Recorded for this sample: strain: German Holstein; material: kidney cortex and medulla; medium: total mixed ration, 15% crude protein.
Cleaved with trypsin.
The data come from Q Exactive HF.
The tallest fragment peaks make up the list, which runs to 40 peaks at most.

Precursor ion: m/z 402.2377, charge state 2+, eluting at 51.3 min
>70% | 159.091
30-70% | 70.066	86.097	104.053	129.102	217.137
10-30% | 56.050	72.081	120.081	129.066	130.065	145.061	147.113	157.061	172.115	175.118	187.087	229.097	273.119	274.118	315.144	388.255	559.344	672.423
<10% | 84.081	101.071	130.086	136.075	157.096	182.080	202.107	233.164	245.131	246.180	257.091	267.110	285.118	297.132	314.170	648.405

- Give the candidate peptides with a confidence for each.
    MIELAVK, fairly high

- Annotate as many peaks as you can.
  - 147.11: y1
- 246.18: y2
- 559.34: y5
- 672.42: y6
- 245.13: b2
- 129.10: y1-H2O
- 130.09: y1-NH3
- 217.14: a2
- 314.17: int(ELA)
- 72.08: Imm-V
- 84.08: Imm-K-NH3
- 86.10: Imm-L/I
- 104.05: Imm-M

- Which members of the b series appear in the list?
  b2.